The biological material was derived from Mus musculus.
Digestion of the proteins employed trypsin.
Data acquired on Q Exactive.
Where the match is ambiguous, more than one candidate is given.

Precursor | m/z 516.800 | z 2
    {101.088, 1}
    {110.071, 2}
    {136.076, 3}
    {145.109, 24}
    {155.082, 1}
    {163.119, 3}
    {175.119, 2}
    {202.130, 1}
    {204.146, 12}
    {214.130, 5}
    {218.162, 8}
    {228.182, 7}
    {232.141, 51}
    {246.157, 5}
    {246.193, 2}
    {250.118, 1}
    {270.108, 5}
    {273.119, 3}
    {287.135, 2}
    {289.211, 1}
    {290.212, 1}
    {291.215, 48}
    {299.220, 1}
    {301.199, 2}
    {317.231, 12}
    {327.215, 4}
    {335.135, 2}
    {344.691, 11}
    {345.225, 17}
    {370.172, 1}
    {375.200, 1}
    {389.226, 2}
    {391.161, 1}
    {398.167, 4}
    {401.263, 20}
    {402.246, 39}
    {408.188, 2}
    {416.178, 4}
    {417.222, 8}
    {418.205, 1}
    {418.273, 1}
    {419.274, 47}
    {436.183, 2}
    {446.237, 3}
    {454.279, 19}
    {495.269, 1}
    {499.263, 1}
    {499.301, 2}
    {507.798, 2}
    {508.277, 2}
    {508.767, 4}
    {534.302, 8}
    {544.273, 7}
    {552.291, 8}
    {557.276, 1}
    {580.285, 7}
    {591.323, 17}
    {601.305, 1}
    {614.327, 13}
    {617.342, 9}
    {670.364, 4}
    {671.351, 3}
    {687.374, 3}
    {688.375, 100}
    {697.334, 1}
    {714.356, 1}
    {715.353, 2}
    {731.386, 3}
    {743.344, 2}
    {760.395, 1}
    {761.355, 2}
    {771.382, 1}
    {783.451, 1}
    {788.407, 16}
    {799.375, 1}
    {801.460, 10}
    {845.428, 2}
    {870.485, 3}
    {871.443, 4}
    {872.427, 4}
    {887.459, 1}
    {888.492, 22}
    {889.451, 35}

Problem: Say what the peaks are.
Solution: 291.215 is y(1) +K[iTRAQ4plex]; 419.274 is y(2) +Q; 534.302 is y(3) +D; 591.323 is y(4) +G; 688.375 is y(5) +P; 344.691 is y(5)++; 801.460 is y(6) +L; 232.141 is b(1) +[iTRAQ4plex]-S; 345.225 is b(2) +L; 499.301 is b(4) +PG; 614.327 is b(5) +D; 401.263 is y(2)-H2O; 402.246 is y(2)-NH3; 670.364 is y(5)-H2O; 671.351 is y(5)-NH3; 783.451 is y(6)-H2O; 327.215 is b(2)-H2O; 204.146 is a(1); 317.231 is a(2); 507.798 is p-H2O++; 155.082 is int PG; 270.108 is int PGD; 398.167 is int PGDQ; 145.109 is whole tag

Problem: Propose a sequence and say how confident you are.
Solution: [iTRAQ4plex]-SLPGDQK[iTRAQ4plex]
Estimated confidence: 0.99